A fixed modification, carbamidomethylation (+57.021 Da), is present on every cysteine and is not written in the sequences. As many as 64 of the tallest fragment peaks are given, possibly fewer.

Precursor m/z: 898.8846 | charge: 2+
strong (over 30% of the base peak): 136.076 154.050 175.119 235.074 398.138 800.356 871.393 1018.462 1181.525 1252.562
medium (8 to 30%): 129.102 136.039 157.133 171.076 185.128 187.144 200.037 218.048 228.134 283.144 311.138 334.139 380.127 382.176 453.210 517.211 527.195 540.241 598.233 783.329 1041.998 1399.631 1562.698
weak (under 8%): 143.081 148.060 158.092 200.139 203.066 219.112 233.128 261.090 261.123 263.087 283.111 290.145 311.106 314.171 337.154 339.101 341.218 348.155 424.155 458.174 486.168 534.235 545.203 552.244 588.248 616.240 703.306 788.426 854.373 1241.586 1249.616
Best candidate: SM(+15.99)YFAYFAPYSYDR (prob. 99%)
Formula: C86H109N17O24S
Precursor error: -0.3 ppm
Backbone bonds with an ion: 12 of 13
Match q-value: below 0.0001
Protein: Zinc carboxypeptidase (VSAL_II0079, B6EQ65)
Protein's organism: Aliivibrio salmonicida
Neutral mass: 1795.755 Da
Stretches of unproven order: S1-M2
Fragment assignments: {"175.119": "y1", "290.145": "y2", "453.210": "y3", "540.241": "y4", "703.306": "y5", "800.356": "y6", "871.393": "y7", "1018.462": "y8", "1181.525": "y9", "1252.562": "y10", "1399.631": "y11", "1562.698": "y12", "235.074": "b2", "398.138": "b3", "545.203": "b4", "616.240": "b5", "158.092": "y1-17", "783.329": "y6-17", "854.373": "y7-17", "171.076": "b2-64", "334.139": "b3-64", "380.127": "b3-18", "527.195": "b4-18", "552.244": "b5-64", "598.233": "b5-18", "517.211": "a4", "588.248": "a5", "219.112": "int(FA)", "233.128": "int(PY-28)", "261.123": "int(PY)", "283.111": "int(M(+15.99)Y-28)", "283.144": "int(YF-28)", "311.106": "int(M(+15.99)Y)", "311.138": "int(YF)", "348.155": "int(PYS)", "382.176": "int(YFA)", "458.174": "int(M(+15.99)YF)", "136.076": "imm(Y)"}

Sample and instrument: Biological source: Aliivibrio salmonicida LFI1238. Sample details: strain: LFI1238; medium: minimal medium with 1% beta-chitin as sole carbon source; time: mid-exponential phase. The protein sample was treated with trypsin for digestion. Setup: Q Exactive, HCD.